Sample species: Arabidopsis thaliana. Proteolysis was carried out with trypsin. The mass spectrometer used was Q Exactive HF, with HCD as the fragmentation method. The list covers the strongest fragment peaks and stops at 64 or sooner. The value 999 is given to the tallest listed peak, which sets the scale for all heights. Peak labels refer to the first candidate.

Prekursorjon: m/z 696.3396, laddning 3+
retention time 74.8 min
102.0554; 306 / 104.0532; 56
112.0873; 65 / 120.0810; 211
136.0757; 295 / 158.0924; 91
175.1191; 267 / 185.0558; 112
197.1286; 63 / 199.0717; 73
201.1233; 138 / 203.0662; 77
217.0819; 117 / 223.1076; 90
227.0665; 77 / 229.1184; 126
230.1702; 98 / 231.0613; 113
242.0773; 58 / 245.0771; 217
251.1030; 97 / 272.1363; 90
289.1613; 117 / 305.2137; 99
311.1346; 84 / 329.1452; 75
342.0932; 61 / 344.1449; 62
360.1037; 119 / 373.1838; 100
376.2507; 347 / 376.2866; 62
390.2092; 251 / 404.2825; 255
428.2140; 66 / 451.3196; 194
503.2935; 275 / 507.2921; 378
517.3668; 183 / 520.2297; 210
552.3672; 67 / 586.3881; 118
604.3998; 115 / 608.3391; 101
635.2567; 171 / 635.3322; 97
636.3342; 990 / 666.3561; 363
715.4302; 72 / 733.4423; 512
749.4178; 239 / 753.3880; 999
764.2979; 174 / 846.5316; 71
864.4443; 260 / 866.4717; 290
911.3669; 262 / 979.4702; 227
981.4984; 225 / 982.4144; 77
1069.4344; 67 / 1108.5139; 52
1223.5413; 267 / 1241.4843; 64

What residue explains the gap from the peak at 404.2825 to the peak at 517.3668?
Peak-to-peak difference 113.0843; matches leucine or isoleucine (L/I), residue mass 113.0841.

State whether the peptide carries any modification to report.
Modified: yes (a TMTpro tag on the N-terminus and carbamidomethylation on C14).

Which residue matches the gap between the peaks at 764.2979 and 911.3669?
Between the peaks lies a gap of 147.0690, matching phenylalanine (F), for which the residue mass is 147.0684.

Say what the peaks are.
- 175.1191: y1+
- 520.2297: y4+
- 635.2567: y5+
- 764.2979: y6+
- 911.3669: y7+
- 1069.4344: y9+
- 1241.4843: y11+
- 404.2825: b1+
- 517.3668: b2+
- 604.3998: b3+
- 733.4423: b4+
- 846.5316: b5+
- 158.0924: y1-NH3+
- 586.3881: b3-H2O+
- 715.4302: b4-H2O+
- 376.2866: a1+
- 102.0554: imm(E)
- 112.0873: imm(R-NH3)
- 120.0810: imm(F)
- 305.2137: tag ion

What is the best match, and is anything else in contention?
[TMTpro]-VISELGDSAFEDQC[Carbamidomethyl]GR - confident, 99%
Likely interfering peptide: [TMTpro]-AMELDDEDISYLTNR/3 at m/z 697.01, with y2+ 289.1613, y3+ 390.2092, y4+ 503.2935, b2+ 507.2921, b3+ 636.3342, y5+ 666.3561, b4+ 749.4178, y6+ 753.3880, b5+ 864.4443, y7+ 866.4717, b6+ 979.4702, y8+ 981.4984, b7+ 1108.5139, b8+ 1223.5413